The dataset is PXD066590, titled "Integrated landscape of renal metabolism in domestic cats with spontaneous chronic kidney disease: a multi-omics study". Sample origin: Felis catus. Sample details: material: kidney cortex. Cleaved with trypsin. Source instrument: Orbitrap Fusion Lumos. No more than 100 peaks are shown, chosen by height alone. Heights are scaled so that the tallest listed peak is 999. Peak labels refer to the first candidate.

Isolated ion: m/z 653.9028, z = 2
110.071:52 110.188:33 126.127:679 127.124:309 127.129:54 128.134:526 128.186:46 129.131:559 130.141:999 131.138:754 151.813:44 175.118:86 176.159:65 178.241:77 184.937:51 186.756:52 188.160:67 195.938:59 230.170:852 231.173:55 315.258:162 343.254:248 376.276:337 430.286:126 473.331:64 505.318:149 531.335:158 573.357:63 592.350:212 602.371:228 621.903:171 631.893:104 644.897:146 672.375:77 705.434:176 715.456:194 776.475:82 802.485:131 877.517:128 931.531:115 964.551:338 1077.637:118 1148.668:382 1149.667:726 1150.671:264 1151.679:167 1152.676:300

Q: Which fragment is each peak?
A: 376.28 (y1), 505.32 (y2), 592.35 (y3), 705.43 (y4), 776.48 (y5), 877.52 (y6), 964.55 (y7), 343.25 (b1), 430.29 (b2), 531.34 (b3), 602.37 (b4), 715.46 (b5), 802.49 (b6), 931.53 (b7), 315.26 (a1), 644.90 (precursor-H2O²⁺), 230.17 (whole tag), 126.13 (reporter ion), 127.12 (reporter ion), 127.13 (reporter ion), 128.13 (reporter ion), 129.13 (reporter ion), 130.14 (reporter ion), 131.14 (reporter ion), 231.17 (whole tag iso1)

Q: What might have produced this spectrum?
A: (tmt)-LSTALSEK(tmt)
Match confidence: 99%
Also possible: nothing close

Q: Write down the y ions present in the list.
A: y1, y2, y3, y4, y5, y6 and y7.

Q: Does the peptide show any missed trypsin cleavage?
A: There are none.